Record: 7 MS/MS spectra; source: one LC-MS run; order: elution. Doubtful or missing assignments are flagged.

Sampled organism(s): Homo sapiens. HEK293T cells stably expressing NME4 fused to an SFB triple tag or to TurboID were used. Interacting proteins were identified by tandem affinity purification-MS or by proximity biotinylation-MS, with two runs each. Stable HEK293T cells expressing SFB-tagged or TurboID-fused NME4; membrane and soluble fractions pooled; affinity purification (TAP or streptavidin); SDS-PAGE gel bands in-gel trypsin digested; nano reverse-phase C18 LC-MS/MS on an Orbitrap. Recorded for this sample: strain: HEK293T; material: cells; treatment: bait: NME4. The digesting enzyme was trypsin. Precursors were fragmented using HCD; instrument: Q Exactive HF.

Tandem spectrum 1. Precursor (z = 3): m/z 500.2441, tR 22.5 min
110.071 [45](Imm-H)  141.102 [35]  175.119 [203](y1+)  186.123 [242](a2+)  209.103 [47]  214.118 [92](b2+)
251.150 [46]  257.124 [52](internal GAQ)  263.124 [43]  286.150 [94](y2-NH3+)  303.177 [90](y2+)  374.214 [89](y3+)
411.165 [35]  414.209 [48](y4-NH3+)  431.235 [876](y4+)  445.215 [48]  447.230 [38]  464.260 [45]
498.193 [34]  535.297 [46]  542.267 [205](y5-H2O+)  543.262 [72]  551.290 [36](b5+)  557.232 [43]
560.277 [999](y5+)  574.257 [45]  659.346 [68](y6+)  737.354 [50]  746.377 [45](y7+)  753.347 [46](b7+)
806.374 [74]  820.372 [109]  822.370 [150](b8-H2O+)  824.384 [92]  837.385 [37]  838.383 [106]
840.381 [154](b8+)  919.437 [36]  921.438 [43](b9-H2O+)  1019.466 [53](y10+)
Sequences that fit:
- NVIH[Oxidation]ASDSVEGAQR, 55%
Measured neutral mass: 1497.710 Da

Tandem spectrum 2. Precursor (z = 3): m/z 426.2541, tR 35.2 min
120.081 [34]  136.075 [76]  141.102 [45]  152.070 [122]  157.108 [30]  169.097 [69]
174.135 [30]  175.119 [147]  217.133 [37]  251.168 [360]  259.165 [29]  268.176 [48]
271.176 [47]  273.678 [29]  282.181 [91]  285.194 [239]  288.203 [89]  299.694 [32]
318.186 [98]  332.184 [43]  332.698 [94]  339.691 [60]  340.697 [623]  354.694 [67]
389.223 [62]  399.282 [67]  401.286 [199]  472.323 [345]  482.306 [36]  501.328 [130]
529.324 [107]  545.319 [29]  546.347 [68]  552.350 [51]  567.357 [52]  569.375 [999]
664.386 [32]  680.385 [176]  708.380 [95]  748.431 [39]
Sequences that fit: not identified
Measured neutral mass: 1275.740 Da

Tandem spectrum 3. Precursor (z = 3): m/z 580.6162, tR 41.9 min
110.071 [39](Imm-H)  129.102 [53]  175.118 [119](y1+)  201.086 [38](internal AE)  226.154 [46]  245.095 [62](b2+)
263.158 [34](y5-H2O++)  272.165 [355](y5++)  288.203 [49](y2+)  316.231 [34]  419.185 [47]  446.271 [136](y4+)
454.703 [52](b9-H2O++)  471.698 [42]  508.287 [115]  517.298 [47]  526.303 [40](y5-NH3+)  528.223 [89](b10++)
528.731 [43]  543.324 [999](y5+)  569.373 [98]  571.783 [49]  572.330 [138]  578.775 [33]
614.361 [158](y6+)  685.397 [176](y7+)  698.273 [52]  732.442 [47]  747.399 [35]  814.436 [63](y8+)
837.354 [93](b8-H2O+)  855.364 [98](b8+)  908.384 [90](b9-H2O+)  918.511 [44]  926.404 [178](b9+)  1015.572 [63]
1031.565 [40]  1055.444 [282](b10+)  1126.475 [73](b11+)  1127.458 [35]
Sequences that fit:
- [Acetyl]-AMIGHTDSAEAAPGTIR, 85%
Mods: acetylation on the N-terminus
Elemental formula: C72H118N22O26S
Error: -2.3 ppm
Protein match: Nucleoside diphosphate kinase, mitochondrial (NME4, O00746)
Measured neutral mass: 1738.827 Da
Order not fixed by the main ion series: A1-M2, I3-S8, G14-T15

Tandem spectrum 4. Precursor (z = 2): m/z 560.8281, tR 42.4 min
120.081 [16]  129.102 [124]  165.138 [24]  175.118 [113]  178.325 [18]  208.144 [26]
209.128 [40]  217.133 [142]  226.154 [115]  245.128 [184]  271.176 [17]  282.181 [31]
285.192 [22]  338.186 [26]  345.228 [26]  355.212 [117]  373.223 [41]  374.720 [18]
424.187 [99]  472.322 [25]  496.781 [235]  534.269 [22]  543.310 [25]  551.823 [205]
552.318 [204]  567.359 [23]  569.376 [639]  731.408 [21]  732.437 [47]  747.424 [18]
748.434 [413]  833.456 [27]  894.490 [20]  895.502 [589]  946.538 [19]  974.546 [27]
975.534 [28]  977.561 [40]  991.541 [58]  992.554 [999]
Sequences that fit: not identified
Measured neutral mass: 1119.642 Da

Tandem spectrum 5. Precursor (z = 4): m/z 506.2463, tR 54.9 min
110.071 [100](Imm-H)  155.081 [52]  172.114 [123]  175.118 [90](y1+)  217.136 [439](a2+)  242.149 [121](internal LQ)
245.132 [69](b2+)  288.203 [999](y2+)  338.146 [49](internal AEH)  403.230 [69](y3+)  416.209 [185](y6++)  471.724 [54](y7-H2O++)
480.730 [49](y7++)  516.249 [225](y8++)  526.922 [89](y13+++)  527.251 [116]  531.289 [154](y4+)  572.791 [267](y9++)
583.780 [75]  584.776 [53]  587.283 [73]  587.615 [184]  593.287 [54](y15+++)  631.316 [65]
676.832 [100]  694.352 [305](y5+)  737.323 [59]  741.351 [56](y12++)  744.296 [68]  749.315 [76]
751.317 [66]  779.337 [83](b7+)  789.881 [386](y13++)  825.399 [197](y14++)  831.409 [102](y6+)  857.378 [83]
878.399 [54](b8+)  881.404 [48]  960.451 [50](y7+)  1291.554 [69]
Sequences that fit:
- MLQAPESVLAEHYQDLR plus a sodium ion in place of a proton (+21.982 Da), site not determined, 90%
Protein match: Nucleoside diphosphate kinase, mitochondrial (NME4, O00746)
Measured neutral mass: 2020.956 Da

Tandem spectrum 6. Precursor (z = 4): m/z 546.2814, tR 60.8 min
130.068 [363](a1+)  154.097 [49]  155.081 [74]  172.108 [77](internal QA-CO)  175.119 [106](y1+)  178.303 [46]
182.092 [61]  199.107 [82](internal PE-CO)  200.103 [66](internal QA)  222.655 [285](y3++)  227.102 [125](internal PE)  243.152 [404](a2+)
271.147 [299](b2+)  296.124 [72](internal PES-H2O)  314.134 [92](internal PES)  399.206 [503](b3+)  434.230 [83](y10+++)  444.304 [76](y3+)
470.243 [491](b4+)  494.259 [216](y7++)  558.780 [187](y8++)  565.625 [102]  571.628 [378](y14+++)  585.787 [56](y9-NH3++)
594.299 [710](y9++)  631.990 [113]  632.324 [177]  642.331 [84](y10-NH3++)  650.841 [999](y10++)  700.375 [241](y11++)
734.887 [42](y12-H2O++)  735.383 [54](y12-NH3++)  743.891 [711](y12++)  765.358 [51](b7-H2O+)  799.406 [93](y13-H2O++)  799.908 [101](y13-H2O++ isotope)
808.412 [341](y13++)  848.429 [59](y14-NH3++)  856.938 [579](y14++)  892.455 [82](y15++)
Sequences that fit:
- [Delta:H(2)C(2)]-MLQAPESVLAEHYQDLRR, 85%
Mods: an acetaldehyde adduct on the N-terminus
Error: -1.6 ppm
Protein match: Nucleoside diphosphate kinase, mitochondrial (NME4, O00746)
Measured neutral mass: 2181.096 Da
Order not fixed by the main ion series: M1-L2, H12-D15, L16-R17

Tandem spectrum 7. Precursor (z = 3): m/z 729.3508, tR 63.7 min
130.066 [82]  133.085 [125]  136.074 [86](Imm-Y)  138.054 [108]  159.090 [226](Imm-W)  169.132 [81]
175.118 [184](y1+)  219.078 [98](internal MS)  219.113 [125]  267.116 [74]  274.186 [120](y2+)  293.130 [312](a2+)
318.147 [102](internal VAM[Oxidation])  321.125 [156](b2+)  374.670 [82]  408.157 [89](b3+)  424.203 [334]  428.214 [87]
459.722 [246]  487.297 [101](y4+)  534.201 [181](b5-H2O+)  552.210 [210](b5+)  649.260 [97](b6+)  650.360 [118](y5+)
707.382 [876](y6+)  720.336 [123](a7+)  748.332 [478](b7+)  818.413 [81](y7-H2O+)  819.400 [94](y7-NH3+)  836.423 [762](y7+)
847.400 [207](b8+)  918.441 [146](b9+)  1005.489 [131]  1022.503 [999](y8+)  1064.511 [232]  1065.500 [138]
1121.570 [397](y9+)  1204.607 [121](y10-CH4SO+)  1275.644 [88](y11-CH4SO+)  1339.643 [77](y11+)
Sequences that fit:
- [Delta:H(2)C(2)]-YMSSGPVVAM[Oxidation]VWEGYNVVR, 80%
Measured neutral mass: 2185.031 Da